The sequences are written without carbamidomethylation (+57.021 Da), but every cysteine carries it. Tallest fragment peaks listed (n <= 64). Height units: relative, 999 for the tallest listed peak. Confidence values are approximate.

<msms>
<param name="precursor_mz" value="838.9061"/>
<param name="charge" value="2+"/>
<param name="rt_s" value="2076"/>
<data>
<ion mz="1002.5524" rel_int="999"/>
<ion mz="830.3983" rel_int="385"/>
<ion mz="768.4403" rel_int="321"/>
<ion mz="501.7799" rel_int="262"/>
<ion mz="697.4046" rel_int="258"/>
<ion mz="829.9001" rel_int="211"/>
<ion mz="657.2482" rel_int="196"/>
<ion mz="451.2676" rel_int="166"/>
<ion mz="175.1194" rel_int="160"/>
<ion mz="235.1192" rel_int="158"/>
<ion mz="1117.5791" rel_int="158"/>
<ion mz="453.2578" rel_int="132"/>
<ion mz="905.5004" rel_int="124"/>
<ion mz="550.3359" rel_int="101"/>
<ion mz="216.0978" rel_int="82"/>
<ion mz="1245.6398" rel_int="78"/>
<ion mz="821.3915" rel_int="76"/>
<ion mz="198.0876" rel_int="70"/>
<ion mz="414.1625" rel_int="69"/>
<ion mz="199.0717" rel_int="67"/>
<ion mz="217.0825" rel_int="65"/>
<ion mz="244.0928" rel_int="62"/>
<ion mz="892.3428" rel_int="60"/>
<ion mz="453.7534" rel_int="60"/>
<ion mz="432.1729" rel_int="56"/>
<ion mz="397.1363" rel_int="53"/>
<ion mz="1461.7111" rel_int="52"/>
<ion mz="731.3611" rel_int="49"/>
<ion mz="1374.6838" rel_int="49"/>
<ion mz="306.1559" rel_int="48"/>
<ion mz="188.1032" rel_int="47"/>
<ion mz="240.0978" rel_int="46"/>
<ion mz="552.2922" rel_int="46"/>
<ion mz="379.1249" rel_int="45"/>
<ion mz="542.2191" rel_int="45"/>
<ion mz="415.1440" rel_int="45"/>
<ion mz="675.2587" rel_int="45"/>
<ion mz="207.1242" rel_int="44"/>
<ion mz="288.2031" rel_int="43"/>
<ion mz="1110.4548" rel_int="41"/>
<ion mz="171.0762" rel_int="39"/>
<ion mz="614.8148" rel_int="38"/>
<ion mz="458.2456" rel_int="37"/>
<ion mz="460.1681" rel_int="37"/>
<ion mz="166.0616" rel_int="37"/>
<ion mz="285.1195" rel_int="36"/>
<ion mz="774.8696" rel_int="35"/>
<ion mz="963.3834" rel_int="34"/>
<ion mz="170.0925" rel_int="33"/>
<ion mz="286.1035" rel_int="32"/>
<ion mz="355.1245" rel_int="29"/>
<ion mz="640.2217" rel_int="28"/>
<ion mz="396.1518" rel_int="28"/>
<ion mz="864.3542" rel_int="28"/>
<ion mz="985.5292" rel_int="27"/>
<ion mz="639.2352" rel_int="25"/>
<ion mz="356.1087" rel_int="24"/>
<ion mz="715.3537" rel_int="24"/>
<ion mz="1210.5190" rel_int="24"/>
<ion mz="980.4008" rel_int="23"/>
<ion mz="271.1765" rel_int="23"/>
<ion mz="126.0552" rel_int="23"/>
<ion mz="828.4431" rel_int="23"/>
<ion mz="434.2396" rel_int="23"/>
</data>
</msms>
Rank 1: QSSEQDPHAFVYIR
Conf.: 0.99
Backbone bonds with an ion: 13 of 13; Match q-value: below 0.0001; Neutral mass: 1675.798 Da; Order not fixed by the main ion series: none
Peak identities: 175.1194 (y1); 288.2031 (y2); 451.2676 (y3); 550.3359 (y4); 697.4046 (y5); 768.4403 (y6); 905.5004 (y7); 453.2578 (y7(2+)); 1002.5524 (y8); 501.7799 (y8(2+)); 1117.5791 (y9); 1245.6398 (y10); 1374.6838 (y11); 1461.7111 (y12); 731.3611 (y12(2+)); 774.8696 (y13(2+)); 216.0978 (b2); 432.1729 (b4); 675.2587 (b6); 980.4008 (b9); 271.1765 (y2-NH3); 434.2396 (y3-NH3); 985.5292 (y8-NH3); 614.8148 (y10-NH3(2+)); 198.0876 (b2-H2O); 199.0717 (b2-NH3); 285.1195 (b3-H2O); 286.1035 (b3-NH3); 414.1625 (b4-H2O); 415.1440 (b4-NH3); 542.2191 (b5-H2O); 657.2482 (b6-H2O); 892.3428 (b8-NH3); 963.3834 (b9-NH3); 1110.4548 (b10-NH3); 188.1032 (a2); 829.9001 (precursor-H2O(2+)); 830.3983 (precursor-NH3(2+)); 207.1242 (int PH-CO); 217.0825 (int SE); 235.1192 (int PH); 244.0928 (int QD); 306.1559 (int PHA); 460.1681 (int SEQD); 552.2922 (int PHAFV); 715.3537 (int PHAFVY)

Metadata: Digestion: trypsin. Note that fragmentation was by HCD.